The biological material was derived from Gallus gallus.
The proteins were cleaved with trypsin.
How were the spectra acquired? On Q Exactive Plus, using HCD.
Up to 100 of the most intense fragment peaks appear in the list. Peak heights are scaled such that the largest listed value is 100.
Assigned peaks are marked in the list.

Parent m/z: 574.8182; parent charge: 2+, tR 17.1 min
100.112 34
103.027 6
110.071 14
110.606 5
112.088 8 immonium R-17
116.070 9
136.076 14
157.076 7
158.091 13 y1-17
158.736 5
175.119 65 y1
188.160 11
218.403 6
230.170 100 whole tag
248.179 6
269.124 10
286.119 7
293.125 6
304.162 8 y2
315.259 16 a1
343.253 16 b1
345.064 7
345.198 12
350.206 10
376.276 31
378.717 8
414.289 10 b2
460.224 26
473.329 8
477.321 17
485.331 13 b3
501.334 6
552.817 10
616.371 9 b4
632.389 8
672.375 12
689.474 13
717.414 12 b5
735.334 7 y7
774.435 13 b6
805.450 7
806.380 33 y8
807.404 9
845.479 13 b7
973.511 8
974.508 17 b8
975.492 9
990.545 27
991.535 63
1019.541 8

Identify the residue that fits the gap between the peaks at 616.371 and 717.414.
The spacing of 101.043 matches threonine (T), whose residue mass is 101.048.

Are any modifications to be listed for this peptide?
Yes, specifically a TMT 6/10/11-plex tag on the N-terminus.

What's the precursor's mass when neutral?
That works out to 1147.622 Da: (m/z − 1.00728) × 2.

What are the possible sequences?
[TMT6plex]-LAAMTGAER
ID confidence: 99%